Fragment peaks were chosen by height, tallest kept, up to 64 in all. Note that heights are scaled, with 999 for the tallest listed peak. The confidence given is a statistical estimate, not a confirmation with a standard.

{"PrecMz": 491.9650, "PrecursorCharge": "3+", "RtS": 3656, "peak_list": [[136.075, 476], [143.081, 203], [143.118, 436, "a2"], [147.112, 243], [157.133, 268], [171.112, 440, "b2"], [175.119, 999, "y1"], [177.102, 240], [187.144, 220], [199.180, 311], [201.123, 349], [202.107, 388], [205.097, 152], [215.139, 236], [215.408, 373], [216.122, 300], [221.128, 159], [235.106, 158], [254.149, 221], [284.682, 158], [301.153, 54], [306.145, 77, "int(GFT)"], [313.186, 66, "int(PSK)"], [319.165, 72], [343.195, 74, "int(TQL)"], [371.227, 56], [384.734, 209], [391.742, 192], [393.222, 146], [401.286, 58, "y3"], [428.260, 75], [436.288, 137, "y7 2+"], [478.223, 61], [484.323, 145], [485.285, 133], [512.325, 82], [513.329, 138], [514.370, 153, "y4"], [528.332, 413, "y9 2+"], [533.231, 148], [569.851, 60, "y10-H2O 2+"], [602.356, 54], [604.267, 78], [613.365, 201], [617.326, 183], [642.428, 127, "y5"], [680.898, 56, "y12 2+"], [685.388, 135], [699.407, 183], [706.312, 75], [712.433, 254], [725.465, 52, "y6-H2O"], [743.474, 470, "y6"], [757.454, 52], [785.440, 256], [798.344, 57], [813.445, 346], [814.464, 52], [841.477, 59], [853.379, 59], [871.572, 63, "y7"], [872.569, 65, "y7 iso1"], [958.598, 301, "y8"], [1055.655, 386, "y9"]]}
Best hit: LGFTPSKTQLILR
Confidence: 99%
Modified residues: none | Molecular formula: C68H116N18O18 | Error: +1.1 ppm | Matched intensity: 36% | Bonds covered: 10 of 12 | Measured neutral mass: 1472.873 Da | Stretches of unproven order: F3-T4

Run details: Proteolytic enzyme: trypsin. Data were collected on Q Exactive.